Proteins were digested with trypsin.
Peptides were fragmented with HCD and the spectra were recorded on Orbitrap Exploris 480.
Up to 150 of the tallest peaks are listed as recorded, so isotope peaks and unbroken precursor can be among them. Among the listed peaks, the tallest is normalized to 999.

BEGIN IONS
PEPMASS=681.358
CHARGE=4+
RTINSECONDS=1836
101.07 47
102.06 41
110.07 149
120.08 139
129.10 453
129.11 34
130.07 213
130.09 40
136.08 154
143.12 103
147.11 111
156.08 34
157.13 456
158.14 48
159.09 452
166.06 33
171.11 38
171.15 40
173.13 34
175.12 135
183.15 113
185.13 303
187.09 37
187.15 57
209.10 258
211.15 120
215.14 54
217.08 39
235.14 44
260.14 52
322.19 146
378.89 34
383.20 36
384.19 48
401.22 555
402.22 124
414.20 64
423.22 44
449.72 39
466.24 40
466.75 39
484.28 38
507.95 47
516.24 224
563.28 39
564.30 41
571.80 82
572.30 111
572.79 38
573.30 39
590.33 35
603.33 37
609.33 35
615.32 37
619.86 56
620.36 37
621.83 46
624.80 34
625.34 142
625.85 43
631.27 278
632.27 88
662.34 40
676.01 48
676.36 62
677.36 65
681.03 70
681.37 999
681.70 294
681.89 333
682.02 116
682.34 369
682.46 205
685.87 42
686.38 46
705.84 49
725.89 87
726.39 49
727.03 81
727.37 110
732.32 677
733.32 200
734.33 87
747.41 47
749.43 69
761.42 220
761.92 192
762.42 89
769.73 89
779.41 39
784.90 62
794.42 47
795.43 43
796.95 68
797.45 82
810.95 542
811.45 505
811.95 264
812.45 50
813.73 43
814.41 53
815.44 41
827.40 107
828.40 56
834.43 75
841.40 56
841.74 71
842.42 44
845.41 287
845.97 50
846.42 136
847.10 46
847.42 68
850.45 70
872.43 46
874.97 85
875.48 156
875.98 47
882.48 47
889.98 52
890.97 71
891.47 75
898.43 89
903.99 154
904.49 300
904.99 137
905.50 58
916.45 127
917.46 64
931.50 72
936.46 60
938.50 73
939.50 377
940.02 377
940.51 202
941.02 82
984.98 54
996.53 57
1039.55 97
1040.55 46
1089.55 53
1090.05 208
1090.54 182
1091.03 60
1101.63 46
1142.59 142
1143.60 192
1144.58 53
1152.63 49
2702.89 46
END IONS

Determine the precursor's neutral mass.
2721.403 Da [(m/z − 1.00728) × 4].

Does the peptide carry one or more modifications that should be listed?
None.

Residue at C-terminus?
That is arginine (R).

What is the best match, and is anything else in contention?
1. AHLKADLPLAAHPDAVWALTDDPER, 0.99

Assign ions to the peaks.
y1 +R (175.12), y3 +PE (401.22), y4 +D (516.24), y5 +D (631.27), y6 +T (732.32), y7 +L (845.41), y8 +A (916.45), b2 +AH (209.10), b3 +L (322.19), b7 (749.43), b11 (1101.63), b12++ +H (619.86), b14++ +PD (725.89), b15++ +A (761.42), b15+++ (507.95), b16++ +V (810.95), b17++ +W (903.99), b18++ +A (939.50), y3-H2O (383.20), y3-NH3 (384.19), y7-H2O (827.40), y7-H2O++ (414.20), y8-H2O (898.43), y8-H2O++ (449.72), y13-NH3++ (734.33), internal AV-CO (143.12), internal LA-CO (157.13), internal AV (171.11), internal LP-CO (183.15), internal LA (185.13), internal LT-CO (187.15), internal LP (211.15), internal LT (215.14), internal TD (217.08), E immonium (102.06), H immonium (110.07), R immonium (129.11), W immonium (159.09), internal LA-CO isotope (158.14), y3 isotope (402.22), y5 isotope (632.27), b14++ isotope (726.39), y6 isotope (733.32), b15++ isotope (761.92), b15++ 2nd isotope (762.42), b16++ isotope (811.45), b16++ 2nd isotope (811.95), b16++ 3rd isotope (812.45), y7-H2O isotope (828.40), b17++ isotope (904.49), b17++ 2nd isotope (904.99), b17++ 3rd isotope (905.50)